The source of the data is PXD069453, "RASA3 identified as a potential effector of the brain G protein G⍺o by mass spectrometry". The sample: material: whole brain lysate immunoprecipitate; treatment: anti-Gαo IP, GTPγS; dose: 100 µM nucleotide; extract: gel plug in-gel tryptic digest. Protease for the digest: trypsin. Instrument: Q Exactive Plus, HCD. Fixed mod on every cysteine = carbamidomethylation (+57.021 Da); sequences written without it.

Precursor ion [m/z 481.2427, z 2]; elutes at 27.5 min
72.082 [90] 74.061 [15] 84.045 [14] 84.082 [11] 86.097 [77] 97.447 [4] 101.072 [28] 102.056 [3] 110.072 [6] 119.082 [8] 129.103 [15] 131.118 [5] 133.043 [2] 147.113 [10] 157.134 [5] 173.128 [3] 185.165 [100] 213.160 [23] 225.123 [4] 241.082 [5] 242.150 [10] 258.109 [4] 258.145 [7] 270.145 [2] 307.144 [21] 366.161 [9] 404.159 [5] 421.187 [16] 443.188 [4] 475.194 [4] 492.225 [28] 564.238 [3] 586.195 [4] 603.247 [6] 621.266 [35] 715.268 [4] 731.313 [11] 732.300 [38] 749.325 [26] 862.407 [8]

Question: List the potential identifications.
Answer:
#1 VLQEANCK | 99%

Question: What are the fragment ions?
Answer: a2 = 185.165 | V immonium = 72.082 | L/I immonium = 86.097 | y6-NH3 = 732.300 | y5 = 621.266 | Q immonium = 101.072 | y4 = 492.225 | y6 = 749.325 | b2 = 213.160 | y2 = 307.144 | y3 = 421.187 | y1-H2O = 129.103 | E-H2O immonium = 84.045 | K-NH3 immonium = 84.082 | y6-H2O = 731.313 | internal-LQ = 242.150 | y1 = 147.113 | y6-H2O++ = 366.161 | y7 = 862.407 | y3-NH3 = 404.159 | y4-NH3 = 475.194 | internal-QE = 258.109 | internal-QEAN = 443.188 | E immonium = 102.056 | C(cam) immonium = 133.043

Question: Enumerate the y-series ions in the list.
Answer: y1, y2, y3, y4, y5, y6 and y7.

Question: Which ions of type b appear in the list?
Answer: b2.